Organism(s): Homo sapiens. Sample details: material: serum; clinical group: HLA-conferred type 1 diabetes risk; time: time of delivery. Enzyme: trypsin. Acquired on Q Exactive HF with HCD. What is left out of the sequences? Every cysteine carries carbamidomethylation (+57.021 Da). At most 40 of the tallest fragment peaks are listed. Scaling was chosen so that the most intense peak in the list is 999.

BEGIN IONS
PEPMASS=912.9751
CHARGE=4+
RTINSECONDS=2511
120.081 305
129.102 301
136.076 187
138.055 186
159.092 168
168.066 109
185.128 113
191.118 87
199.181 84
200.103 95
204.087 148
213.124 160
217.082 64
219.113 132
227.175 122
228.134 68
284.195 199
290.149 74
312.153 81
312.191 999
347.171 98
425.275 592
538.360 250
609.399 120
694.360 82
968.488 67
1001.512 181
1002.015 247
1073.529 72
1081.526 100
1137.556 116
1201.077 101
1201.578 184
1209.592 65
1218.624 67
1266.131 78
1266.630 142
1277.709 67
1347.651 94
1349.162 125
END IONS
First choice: (fo)-ALVLIAFAQYLQQCPFEDHVKLVNEVTEFAK, tentative, 40%
Peak annotations:
y11	1277.709
y17^2	1001.512
y18^2	1081.526
y20^2	1209.592
y21^2	1266.131
y22^2	1347.651
b2	213.124
b3	312.191
b4	425.275
b5	538.360
b6	609.399
y1-H2O	129.102
y20-NH3^2	1201.077
a2	185.128
a3	284.195
int AF-CO	191.118
int LI-CO	199.181
int AQ	200.103
int AF	219.113
int LI	227.175
int AFA	290.149
int FAQ	347.171
Imm-F	120.081
Imm-Y	136.076
y17^2 isotope	1002.015
y20-NH3^2 isotope	1201.578
y21^2 isotope	1266.630